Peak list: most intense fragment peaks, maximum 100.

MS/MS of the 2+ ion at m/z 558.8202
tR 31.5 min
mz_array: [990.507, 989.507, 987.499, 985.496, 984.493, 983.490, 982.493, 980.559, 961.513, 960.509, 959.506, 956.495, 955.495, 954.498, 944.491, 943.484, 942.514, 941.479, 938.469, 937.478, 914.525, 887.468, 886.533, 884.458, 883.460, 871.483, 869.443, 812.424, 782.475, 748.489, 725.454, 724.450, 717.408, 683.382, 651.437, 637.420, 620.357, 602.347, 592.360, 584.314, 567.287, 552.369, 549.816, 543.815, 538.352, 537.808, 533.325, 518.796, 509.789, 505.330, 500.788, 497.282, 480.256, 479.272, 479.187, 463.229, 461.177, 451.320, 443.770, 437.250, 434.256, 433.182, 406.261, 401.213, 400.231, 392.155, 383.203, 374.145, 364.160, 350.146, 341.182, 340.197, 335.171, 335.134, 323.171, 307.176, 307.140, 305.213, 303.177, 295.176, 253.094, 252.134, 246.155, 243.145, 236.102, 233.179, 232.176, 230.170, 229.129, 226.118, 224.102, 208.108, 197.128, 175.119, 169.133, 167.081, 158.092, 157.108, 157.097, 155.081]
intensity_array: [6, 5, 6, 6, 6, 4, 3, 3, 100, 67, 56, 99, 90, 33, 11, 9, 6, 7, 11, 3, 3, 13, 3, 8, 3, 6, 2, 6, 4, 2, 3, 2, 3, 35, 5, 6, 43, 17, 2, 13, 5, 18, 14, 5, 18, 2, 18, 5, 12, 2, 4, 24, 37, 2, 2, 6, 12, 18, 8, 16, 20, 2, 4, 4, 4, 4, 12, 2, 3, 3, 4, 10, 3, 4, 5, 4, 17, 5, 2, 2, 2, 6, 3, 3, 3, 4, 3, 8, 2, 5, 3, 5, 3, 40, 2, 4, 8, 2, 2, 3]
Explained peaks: y1-H2O (157.108), y1-NH3 (158.092), y1 (175.119), internal-PGA (226.118), y2-NH3 (229.129), y2 (246.155), internal-PPG (252.134), y3 (303.177), cleaved tag (305.213), internal-PPGA (323.171), y4-NH3 (383.203), y4 (400.231), a1 (406.261), b1 (434.256), y5-NH3 (480.256), y5 (497.282), a2 (505.330), b2 (533.325), precursor-H2O++ (549.816), y6-NH3 (567.287), y6 (584.314), a3 (592.360), b3-H2O (602.347), b3 (620.357), y7 (683.382), b4 (717.408), b6 (871.483), a7 (914.525), b7 (942.514)
Best hit: [+304.2071]-EVSPPGAR, 99%
Modified residues: a TMTpro tag on the N-terminus | Chemical formula: C42[13C]7H82N12[15N]2O15 | Share of listed intensity explained: 30% | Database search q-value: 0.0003 | Protein match: Biorientation of chromosomes in cell division protein 1-like 1 (BOD1L1, Q8NFC6) | Protein's organism: Homo sapiens | Measured neutral mass: 1115.626 Da

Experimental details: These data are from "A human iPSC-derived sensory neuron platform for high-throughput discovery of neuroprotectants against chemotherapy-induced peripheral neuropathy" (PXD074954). Derived from Homo sapiens. Experimental condition: run type: fraction series; extract: Fe-NTA phosphopeptide enrichment; fraction: 7. The peptides result from digestion with trypsin. MS instrument: Orbitrap Ascend | fragmentation: HCD.